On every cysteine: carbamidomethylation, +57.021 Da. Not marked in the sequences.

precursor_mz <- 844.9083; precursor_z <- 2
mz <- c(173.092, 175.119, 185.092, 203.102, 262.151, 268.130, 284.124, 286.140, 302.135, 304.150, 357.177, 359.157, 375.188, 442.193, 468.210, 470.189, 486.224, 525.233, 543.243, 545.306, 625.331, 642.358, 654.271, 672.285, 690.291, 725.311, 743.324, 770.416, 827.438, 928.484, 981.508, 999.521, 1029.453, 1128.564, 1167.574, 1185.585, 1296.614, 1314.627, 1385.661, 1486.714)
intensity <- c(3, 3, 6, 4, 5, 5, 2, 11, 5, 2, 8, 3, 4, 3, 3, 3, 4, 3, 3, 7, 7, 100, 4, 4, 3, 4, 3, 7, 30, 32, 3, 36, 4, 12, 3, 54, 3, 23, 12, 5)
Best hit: TTTAEGEATGQPPSVSR - 99%
Mods: none; Mass error: +0.4 ppm; Explained intensity: 95%; Cleavages seen: 13 of 16; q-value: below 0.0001; Protein: Ubiquitin specific protease 39 isoform 2, putative (TGME49_294360, A0A125YRG5); Neutral mass: 1687.802 Da
Matched peaks: y6 (642.358), y12 (1185.585), y10 (999.521), y9 (928.484), y8 (827.438), y13 (1314.627), y11 (1128.564), y14 (1385.661), b3-H2O (286.140), b4-H2O (357.177), y5 (545.306), y6-NH3 (625.331), y7 (770.416), b2-H2O (185.092), y15 (1486.714), y2 (262.151), int TAE (302.135), b2 (203.102), b4 (375.188), b11-H2O (1029.453), b5-H2O (486.224), b7-H2O (672.285), int TAEG (359.157), int TA (173.092), b8-H2O (743.324), y13-H2O (1296.614), b6-H2O (543.243), b7 (690.291), y1 (175.119), y12-H2O (1167.574), y10-H2O (981.508), int TAE-H2O (284.124), b3 (304.150)

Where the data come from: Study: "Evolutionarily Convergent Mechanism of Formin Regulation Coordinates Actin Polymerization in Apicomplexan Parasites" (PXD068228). Source species: Toxoplasma gondii ME49. Conditions of this sample: strain: ME49; extract: in-gel tryptic digest. Digestion enzyme: trypsin. Measurements were performed with Orbitrap Eclipse as the instrument.